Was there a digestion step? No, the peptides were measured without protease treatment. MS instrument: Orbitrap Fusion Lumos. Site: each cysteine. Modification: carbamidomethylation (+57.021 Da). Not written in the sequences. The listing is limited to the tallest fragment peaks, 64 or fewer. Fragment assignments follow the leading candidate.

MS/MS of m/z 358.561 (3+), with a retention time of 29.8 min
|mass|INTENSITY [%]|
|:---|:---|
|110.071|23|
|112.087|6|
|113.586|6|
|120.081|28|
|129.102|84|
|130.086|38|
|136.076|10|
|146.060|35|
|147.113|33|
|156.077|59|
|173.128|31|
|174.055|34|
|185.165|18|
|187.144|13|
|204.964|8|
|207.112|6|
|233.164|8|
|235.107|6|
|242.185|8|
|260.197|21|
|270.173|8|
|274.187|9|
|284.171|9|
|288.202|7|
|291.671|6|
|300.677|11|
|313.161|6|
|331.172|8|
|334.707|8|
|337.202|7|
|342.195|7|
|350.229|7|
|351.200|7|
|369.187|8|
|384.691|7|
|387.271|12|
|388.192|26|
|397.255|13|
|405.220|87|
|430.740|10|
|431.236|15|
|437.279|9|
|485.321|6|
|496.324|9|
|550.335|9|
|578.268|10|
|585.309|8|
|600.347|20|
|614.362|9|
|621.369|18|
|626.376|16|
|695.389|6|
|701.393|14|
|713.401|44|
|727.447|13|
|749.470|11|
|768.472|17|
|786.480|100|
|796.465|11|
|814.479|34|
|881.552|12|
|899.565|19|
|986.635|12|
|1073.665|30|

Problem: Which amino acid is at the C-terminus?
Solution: Residue: lysine (K).

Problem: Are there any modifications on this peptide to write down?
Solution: None.

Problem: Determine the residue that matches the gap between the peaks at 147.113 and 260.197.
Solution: Here the gap is 113.084, a match for leucine or isoleucine (L/I) with its residue mass of 113.084.

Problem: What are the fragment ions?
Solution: {"y1 +K": 147.113, "y2 +L": 260.197, "y3^2+ +L": 187.144, "y7^2+": 437.279, "y8 +L": 986.635, "b4": 485.321, "b5 +D": 600.347, "b5^2+": 300.677, "b6 +T": 701.393, "b6^2+": 351.200, "b7 +L": 814.479, "y1-H2O": 129.102, "y1-NH3": 130.086, "y2-H2O": 242.185, "b5-H2O^2+": 291.671, "b6-H2O^2+": 342.195, "b7-H2O": 796.465, "a2": 173.128, "a7": 786.480, "parent": 1073.665, "R-NH3 immonium": 112.087}

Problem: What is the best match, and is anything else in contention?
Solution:
1) SLRKDTLLK - very strong

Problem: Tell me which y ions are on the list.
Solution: y1, y2, y3, y7 and y8.